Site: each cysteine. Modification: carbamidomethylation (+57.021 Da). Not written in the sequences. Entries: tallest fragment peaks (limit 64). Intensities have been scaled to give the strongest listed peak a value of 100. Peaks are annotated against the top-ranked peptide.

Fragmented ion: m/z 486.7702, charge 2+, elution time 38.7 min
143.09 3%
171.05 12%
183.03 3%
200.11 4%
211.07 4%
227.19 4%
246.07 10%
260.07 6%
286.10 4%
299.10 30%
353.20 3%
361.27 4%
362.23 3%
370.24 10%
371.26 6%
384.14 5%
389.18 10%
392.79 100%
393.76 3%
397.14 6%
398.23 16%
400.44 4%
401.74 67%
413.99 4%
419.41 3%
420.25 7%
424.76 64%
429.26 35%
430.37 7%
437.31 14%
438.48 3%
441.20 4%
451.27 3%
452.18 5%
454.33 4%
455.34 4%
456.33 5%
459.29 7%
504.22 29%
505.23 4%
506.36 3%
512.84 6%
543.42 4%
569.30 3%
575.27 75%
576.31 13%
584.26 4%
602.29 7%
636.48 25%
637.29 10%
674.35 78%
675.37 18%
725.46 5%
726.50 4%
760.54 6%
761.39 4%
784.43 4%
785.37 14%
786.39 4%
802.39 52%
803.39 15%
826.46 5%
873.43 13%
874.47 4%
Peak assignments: {"389.18": "y3 +LEK", "504.22": "y4 +D", "575.27": "y5 +A", "674.35": "y6 +V", "802.39": "y7 +Q", "401.74": "y7^2+", "873.43": "y8 +A", "437.31": "y8^2+", "171.05": "b2 +VA", "299.10": "b3 +Q", "398.23": "b4 +V", "584.26": "b6 +AD", "826.46": "b8 +LE", "784.43": "y7-H2O", "785.37": "y7-NH3", "392.79": "y7-H2O^2+", "451.27": "b5-H2O", "452.18": "b5-NH3", "143.09": "a2", "370.24": "a4", "441.20": "a5", "505.23": "y4 isotope", "576.31": "y5 isotope", "675.37": "y6 isotope", "786.39": "y7-NH3 isotope", "803.39": "y7 isotope", "874.47": "y8 isotope"}
Peptide: VAQVADLEK (confidence 99%)
Molecular formula: C42H73N11O15
Monoisotopic mass: 971.5288 Da
Precursor error: -3.0 ppm
Source protein: High affinity transport system protein (mhp371, Q600T3)
Position in protein: 45-53
Neutral mass: 971.526 Da

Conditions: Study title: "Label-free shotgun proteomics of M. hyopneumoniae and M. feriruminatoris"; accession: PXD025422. The study covers Mesomycoplasma hyopneumoniae 232 and Mycoplasma feriruminatoris. The proteins underwent trypsin digestion. Spectra from LTQ Orbitrap Velos, fragmentation method CID. Expect fragment mass errors of up to 0.5 m/z.